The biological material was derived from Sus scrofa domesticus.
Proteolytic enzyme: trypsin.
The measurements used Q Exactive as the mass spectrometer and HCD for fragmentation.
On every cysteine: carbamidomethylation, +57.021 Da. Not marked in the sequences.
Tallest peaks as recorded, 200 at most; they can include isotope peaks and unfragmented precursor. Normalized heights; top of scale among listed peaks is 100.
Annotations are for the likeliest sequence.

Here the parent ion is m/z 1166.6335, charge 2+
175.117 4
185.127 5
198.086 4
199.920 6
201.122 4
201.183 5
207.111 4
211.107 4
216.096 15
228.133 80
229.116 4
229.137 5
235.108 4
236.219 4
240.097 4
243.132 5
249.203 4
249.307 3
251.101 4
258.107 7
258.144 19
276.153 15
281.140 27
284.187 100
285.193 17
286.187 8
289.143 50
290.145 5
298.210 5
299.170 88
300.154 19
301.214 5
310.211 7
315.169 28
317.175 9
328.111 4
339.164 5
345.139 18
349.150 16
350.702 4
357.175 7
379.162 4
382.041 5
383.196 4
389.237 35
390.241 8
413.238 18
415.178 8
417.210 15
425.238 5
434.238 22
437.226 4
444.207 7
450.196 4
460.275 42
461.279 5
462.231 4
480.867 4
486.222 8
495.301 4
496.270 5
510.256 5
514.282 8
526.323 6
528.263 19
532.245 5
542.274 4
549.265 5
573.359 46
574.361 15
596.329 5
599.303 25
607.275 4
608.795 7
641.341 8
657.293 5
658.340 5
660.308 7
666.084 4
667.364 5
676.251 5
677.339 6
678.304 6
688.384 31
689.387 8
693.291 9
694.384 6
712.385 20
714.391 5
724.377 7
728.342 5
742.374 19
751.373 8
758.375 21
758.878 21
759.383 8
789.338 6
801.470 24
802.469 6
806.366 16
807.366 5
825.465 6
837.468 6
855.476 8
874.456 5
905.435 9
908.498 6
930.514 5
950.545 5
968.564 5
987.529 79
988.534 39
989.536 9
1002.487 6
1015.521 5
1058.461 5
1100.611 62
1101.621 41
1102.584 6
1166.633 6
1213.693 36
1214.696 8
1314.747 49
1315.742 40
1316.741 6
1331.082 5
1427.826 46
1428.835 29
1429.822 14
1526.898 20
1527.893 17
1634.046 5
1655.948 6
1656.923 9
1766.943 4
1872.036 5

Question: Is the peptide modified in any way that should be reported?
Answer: Modifications to report: none.

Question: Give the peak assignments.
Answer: [(276.153, "y2"), (389.237, "y3"), (460.275, "y4"), (573.359, "y5"), (688.384, "y6"), (801.470, "y7"), (930.514, "y8"), (987.529, "y9"), (1100.611, "y10"), (1213.693, "y11"), (1314.747, "y12"), (1427.826, "y13"), (1526.898, "y14"), (1655.948, "y15"), (228.133, "b2"), (299.170, "b3"), (462.231, "b4"), (549.265, "b5"), (806.366, "b7"), (905.435, "b8"), (258.144, "y2-H2O"), (211.107, "b2-NH3"), (532.245, "b5-NH3"), (789.338, "b7-NH3"), (434.238, "a4"), (1166.633, "parent 2+"), (185.127, "internal LA"), (198.086, "internal SQ-H2O"), (201.122, "internal EV-CO"), (207.111, "internal AY-CO"), (216.096, "internal SQ"), (229.116, "internal EV"), (235.108, "internal AY"), (240.097, "internal QE-H2O"), (243.132, "internal EI"), (251.101, "internal YS"), (258.107, "internal QE"), (298.210, "internal LAL"), (300.154, "internal LGE"), (339.164, "internal QEV-H2O"), (345.139, "internal SQE"), (349.150, "internal NAY"), (357.175, "internal QEV"), (379.162, "internal YSQ"), (413.238, "internal ILGE"), (415.178, "internal GEID"), (444.207, "internal SQEV"), (450.196, "internal AYSQ"), (229.137, "b2 iso1"), (390.241, "y3 iso1"), (461.279, "y4 iso1"), (574.361, "y5 iso1"), (689.387, "y6 iso1"), (802.469, "y7 iso1"), (807.366, "b7 iso1"), (988.534, "y9 iso1"), (989.536, "y9 iso2"), (1101.621, "y10 iso1"), (1214.696, "y11 iso1"), (1315.742, "y12 iso1"), (1316.741, "y12 iso2"), (1428.835, "y13 iso1"), (1527.893, "y14 iso1")]

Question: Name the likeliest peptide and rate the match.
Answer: LNAYSQEVLTILGEIDLALEK (99%)